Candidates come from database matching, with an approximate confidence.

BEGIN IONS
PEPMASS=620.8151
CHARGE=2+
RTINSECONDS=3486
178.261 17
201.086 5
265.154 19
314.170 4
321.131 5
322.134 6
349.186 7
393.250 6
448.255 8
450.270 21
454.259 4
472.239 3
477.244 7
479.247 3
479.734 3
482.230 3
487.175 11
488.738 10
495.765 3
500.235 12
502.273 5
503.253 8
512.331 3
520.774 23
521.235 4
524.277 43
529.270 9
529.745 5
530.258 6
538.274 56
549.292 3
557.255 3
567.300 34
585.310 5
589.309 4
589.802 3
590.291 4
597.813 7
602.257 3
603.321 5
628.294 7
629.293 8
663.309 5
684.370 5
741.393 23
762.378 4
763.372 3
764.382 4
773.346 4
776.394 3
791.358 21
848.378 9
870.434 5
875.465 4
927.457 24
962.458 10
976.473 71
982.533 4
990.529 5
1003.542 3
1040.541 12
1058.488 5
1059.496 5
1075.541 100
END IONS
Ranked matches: {"AEIGEGAYGKVF": "99%"}
Modifications: none
Elemental formula: C57H85N13O18
Calculated monoisotopic mass: 1239.6136 Da
Backbone bonds with an ion: 10 of 11
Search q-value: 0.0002
Protein's organism: Homo sapiens
Fragment matches: 201.086 [b(2)+]; 265.154 [y(2)+]; 314.170 [b(3)+]; 349.186 [internal YGK]; 393.250 [y(3)+]; 448.255 [internal YGKV]; 450.270 [y(4)+]; 472.239 [a(5)+]; 479.734 [b(10)-H2O++]; 482.230 [b(5)-H2O+]; 488.738 [b(10)++]; 500.235 [b(5)+]; 520.774 [y(10)++]; 529.270 [b(11)-H2O++]; 538.274 [b(11)++]; 557.255 [b(6)+]; 628.294 [b(7)+]; 684.370 [y(6)+]; 741.393 [y(7)+]; 773.346 [b(8)-H2O+]; 791.358 [b(8)+]; 848.378 [b(9)+]; 870.434 [y(8)+]; 927.457 [y(9)+]; 976.473 [b(10)+]; 1040.541 [y(10)+]; 1075.541 [b(11)+]

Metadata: The sample was obtained from Homo sapiens. Note that the peptides were measured with no protease digestion. The spectra come from Orbitrap Fusion Lumos, and fragmentation was by CID.